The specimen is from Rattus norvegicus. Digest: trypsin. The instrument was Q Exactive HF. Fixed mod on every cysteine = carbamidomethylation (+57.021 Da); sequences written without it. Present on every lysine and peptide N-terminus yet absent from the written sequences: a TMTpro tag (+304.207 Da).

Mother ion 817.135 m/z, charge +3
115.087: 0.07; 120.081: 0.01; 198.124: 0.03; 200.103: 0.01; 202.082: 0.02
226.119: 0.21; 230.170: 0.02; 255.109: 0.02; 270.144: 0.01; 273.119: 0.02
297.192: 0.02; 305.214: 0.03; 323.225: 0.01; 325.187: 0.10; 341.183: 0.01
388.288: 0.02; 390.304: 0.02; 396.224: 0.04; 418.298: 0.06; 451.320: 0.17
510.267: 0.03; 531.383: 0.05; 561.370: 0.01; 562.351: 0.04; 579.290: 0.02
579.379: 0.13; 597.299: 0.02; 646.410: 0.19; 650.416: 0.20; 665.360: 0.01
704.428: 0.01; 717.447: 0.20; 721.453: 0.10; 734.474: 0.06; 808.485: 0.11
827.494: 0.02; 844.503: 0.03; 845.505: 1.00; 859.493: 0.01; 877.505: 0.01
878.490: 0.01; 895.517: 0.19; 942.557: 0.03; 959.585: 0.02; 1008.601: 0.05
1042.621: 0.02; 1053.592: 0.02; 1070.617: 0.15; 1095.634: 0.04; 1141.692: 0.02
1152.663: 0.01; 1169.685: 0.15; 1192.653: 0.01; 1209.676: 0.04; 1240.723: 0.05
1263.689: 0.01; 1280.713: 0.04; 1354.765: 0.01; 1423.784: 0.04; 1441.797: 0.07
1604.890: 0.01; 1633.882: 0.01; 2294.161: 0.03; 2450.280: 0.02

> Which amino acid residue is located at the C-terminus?
Lysine, i.e. K.

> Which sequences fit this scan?
LLDAQPQVANSLSSAAQK
Confidence in the match: 99%

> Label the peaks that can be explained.
b5 (845.505) | internal QP (226.119) | y3 (650.416) | b4 (717.447) | b3 (646.410) | y6 (895.517) | y1 (451.320) | b8 (1169.685) | b7 (1070.617) | y2 (579.379) | y5 (808.485) | internal PQV (325.187) | y4 (721.453) | b11 (1441.797) | b1 (418.298) | b9 (1240.723) | y7 (1008.601) | b2 (531.383) | y2-NH3 (562.351) | internal PQVA (396.224) | y9 (1209.676) | y8 (1095.634) | b11-H2O (1423.784) | y10 (1280.713) | b6 (942.557) | cleaved tag (305.214) | internal PQVAN (510.267) | internal QP-CO (198.124) | internal PQVANS (597.299) | b5-H2O (827.494) | internal NS (202.082) | a7 (1042.621) | internal ANS (273.119) | a8 (1141.692) | b7-NH3 (1053.592) | internal ANS-H2O (255.109) | a1 (390.304) | b8-NH3 (1152.663) | y13 (1604.890) | y10-NH3 (1263.689) | y2-H2O (561.370) | internal AQ (200.103) | y9-NH3 (1192.653) | y4-NH3 (704.428) | b10 (1354.765) | y6-NH3 (878.490) | y6-H2O (877.505)

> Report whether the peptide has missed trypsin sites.
No site was missed.

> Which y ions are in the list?
y1, y2, y3, y4, y5, y6, y7, y8, y9, y10 and y13.

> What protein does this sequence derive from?
EH domain binding protein 1 (Ehbp1, F1LVX2), residues 953 to 970; it is shared, with other genes numbering 1.